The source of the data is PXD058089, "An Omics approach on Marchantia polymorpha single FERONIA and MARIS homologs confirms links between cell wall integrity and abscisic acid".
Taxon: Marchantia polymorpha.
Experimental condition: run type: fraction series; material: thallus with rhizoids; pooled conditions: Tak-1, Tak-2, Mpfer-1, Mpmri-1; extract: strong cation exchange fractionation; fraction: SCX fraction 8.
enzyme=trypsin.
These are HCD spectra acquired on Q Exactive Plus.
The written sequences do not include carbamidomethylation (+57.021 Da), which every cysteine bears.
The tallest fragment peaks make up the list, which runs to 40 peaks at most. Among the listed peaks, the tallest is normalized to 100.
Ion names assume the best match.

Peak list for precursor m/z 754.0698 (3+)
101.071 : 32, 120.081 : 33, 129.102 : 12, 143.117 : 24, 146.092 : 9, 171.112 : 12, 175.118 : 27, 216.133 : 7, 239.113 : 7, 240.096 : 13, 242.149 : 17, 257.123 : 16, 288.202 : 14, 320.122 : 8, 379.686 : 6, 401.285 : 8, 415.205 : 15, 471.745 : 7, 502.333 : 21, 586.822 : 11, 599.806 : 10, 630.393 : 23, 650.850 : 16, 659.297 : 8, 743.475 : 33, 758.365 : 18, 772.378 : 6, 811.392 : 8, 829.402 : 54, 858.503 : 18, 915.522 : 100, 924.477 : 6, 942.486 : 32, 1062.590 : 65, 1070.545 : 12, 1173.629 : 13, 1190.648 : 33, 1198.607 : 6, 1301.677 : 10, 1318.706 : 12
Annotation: 175.118 is y(1) +R | 288.202 is y(2) +I | 401.285 is y(3) +L | 502.333 is y(4) +T | 630.393 is y(5) +Q | 743.475 is y(6) +L | 858.503 is y(7) +D | 915.522 is y(8) +G | 1062.590 is y(9) +F | 1190.648 is y(10) +Q | 1318.706 is y(11) +Q | 171.112 is b(2) +GL | 758.365 is b(7) | 379.686 is b(7)^2 | 829.402 is b(8) +A | 415.205 is b(8)^2 | 942.486 is b(9) +L | 471.745 is b(9)^2 | 1070.545 is b(10) +Q | 1198.607 is b(11) +Q | 599.806 is b(11)^2 | 1173.629 is y(10)-17 | 586.822 is y(10)-18^2 | 1301.677 is y(11)-17 | 650.850 is y(11)-18^2 | 811.392 is b(8)-18 | 924.477 is b(9)-18 | 143.117 is a(2) | 216.133 is internal SK | 242.149 is internal LQ | 257.123 is internal QQ | 320.122 is internal FGD | 101.071 is Q immonium | 120.081 is F immonium
Matches:
  GLSKDEQALQQFGDLQTLIR, probability 99%
Modified residues: none
Formula: C98H162N28O33
Monoisotopic mass: 2259.1859 Da
Matched intensity: 93%
Bonds covered: 14 of 19
Order not fixed by the main ion series: G1-L2, S3-Q7